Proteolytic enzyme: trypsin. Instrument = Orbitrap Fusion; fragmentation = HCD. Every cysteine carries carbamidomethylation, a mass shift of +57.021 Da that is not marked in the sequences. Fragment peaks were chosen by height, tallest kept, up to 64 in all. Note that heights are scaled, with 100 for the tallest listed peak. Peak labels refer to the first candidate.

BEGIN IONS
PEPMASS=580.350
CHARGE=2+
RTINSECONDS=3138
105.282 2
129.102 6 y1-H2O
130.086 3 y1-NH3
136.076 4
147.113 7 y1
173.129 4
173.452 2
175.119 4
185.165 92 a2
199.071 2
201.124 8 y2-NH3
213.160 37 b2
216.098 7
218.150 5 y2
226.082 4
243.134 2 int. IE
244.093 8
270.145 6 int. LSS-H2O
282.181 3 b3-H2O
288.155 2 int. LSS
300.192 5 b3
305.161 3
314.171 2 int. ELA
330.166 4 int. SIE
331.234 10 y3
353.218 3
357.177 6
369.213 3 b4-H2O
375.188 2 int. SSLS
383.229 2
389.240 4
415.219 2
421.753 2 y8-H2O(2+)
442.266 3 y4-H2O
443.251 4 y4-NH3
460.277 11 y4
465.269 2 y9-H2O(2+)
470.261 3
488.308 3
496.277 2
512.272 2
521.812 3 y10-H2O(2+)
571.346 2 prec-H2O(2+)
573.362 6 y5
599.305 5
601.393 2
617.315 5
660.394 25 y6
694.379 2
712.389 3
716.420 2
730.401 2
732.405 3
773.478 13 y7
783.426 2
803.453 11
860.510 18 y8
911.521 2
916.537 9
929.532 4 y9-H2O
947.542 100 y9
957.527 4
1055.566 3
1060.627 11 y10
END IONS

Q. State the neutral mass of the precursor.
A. A neutral mass of 1158.685 Da follows from (m/z − 1.00728) × 2.

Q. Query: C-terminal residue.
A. Lysine [K].

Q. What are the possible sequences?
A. VLSSLSIELAK 99%
Probably mixed in: NELSDIVLEK, 2+, precursor 580.31. Ions: b2 244.09, b3 357.18, y3 389.24, y4 488.31, y5 601.39, y6 716.42, y7 803.45, y8 916.54